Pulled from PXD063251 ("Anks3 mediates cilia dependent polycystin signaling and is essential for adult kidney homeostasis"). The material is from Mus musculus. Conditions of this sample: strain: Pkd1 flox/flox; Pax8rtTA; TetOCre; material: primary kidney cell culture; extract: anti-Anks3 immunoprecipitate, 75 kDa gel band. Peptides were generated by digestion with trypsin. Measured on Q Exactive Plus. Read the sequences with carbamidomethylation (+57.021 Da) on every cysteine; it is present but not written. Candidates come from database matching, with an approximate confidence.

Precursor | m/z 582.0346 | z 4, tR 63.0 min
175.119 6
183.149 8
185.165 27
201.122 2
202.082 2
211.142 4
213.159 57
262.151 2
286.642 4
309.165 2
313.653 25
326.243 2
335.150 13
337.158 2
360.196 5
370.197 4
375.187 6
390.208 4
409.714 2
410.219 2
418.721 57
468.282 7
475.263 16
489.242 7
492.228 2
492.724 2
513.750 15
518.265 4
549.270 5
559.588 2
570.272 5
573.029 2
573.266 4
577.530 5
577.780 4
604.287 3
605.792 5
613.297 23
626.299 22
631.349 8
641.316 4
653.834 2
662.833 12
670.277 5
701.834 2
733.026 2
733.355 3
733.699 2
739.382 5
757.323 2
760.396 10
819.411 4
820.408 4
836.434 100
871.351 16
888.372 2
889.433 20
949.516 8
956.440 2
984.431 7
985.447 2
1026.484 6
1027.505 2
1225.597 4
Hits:
* QSAERN[+0.9840]SNLVGAAHEELQQSR [moderate]
* QSAERNSN[+0.9840]LVGAAHEELQQSR [very weak]
* QSAER[+0.9840]NSNLVGAAHEELQQSR [very weak]
Neutral mass: 2324.109 Da
Marked peaks, taking the likeliest candidate:
175.119 6 y1
183.149 8 ?
185.165 27 ?
201.122 2 ?
202.082 2 ?
211.142 4 ?
213.159 57 ?
262.151 2 y2
286.642 4 b5++
309.165 2 ?
313.653 25 ?
326.243 2 ?
335.150 13 b6-H2O++
337.158 2 int(GAAH)
360.196 5 ?
370.197 4 ?
375.187 6 ?
390.208 4 y3
409.714 2 ?
410.219 2 ?
418.721 57 ?
468.282 7 ?
475.263 16 ?
489.242 7 ?
492.228 2 b9-H2O++
492.724 2 b9-NH3++
513.750 15 y8++
518.265 4 y4
549.270 5 y9++
559.588 2 ?
570.272 5 b11-H2O++
573.029 2 ?
573.266 4 ?
577.530 5 parent-H2O++++
577.780 4 parent-NH3++++
604.287 3 y11-H2O++
605.792 5 b12-H2O++
613.297 23 y11++
626.299 22 ?
631.349 8 y5
641.316 4 b13-H2O++
653.834 2 y12-H2O++
662.833 12 y12++
670.277 5 b6-NH3
701.834 2 ?
733.026 2 y20+++
733.355 3 y20+++ isotope
733.699 2 ?
739.382 5 ?
757.323 2 ?
760.396 10 y6
819.411 4 ?
820.408 4 ?
836.434 100 ?
871.351 16 b8-NH3
888.372 2 b8
889.433 20 y7
949.516 8 ?
956.440 2 ?
984.431 7 b9-NH3
985.447 2 ?
1026.484 6 y8
1027.505 2 ?
1225.597 4 y11